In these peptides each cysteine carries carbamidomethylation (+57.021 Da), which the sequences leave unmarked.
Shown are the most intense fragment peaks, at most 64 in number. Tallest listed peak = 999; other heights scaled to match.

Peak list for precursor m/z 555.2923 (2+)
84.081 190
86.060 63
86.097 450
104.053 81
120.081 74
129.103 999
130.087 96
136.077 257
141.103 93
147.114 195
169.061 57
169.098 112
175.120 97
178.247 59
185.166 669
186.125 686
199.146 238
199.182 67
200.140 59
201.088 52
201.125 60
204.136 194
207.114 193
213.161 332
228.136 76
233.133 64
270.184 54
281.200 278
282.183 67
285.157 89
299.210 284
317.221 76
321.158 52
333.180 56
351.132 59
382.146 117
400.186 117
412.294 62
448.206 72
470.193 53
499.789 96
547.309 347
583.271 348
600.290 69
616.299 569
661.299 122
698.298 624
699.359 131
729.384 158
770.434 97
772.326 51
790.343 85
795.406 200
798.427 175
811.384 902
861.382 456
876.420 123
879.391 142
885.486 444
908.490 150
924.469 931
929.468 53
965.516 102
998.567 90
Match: GKLIDNMYR
Reliability: 99%
PTMs: none; Molecular formula: C48H80N14O14S; Calculated monoisotopic mass: 1108.5699 Da; Precursor error: +0.1 ppm; Share of listed intensity explained: 40%; Cleavages seen: 5 of 8; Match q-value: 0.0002; Order not shown by the fragments: G1-K2, N6-Y8
Identified fragments: {"84.081": "imm(K-NH3)", "86.097": "imm(L/I)", "104.053": "imm(M)", "136.077": "imm(Y)", "169.098": "b2-NH3", "175.120": "y1", "186.125": "b2", "281.200": "b3-H2O", "282.183": "b3-NH3", "299.210": "b3", "321.158": "y2-NH3", "412.294": "b4", "583.271": "y4", "698.298": "y5", "811.384": "y6", "924.469": "y7"}
Probable second peptide in the scan: AYM(ox)IPADGEK [z=2] - y1 147.114, y3 333.180, b3 382.146, y4 448.206, y6 616.299, y7 729.384, y8 876.420

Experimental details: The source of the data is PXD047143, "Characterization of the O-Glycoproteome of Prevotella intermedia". The sample was obtained from Prevotella intermedia ATCC 25611 = DSM 20706. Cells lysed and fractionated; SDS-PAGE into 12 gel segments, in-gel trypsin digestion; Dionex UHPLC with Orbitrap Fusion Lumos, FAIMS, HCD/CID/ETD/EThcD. Recorded for this sample: strain: ATCC 25611. The digesting enzyme was trypsin. Data were collected on Orbitrap Fusion Lumos.